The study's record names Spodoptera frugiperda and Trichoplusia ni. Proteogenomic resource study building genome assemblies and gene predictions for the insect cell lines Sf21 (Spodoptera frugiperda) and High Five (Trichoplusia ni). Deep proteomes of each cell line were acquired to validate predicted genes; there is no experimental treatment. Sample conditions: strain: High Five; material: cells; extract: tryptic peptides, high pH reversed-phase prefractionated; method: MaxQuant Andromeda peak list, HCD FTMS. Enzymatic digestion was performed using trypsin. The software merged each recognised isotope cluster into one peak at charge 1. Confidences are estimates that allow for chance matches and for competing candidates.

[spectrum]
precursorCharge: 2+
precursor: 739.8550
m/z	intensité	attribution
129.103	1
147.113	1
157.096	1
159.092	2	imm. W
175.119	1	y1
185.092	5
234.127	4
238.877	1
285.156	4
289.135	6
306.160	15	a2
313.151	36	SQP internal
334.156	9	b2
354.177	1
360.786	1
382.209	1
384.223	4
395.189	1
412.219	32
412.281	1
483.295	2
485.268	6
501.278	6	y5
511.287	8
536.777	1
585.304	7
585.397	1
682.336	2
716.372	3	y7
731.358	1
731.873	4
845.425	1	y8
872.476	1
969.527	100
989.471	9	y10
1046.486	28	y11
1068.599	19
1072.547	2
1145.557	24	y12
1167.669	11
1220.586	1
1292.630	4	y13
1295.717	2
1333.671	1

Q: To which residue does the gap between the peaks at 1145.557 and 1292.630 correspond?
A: The separation is 147.073, consistent with phenylalanine (F) at residue mass 147.068.

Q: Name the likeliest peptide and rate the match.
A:
#1 WFVGGSESQPSAAR: 0.99

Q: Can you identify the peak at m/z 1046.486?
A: That's y11 at m/z 1046.486, in other words the last 11 residues (GGSESQPSAAR), charge 1+.

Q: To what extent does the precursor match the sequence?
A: Error in ppm: +0.3 (calculated m/z 739.8548).

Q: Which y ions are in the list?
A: y1, y5, y7, y8, y10, y11, y12 and y13.

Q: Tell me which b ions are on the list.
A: b2.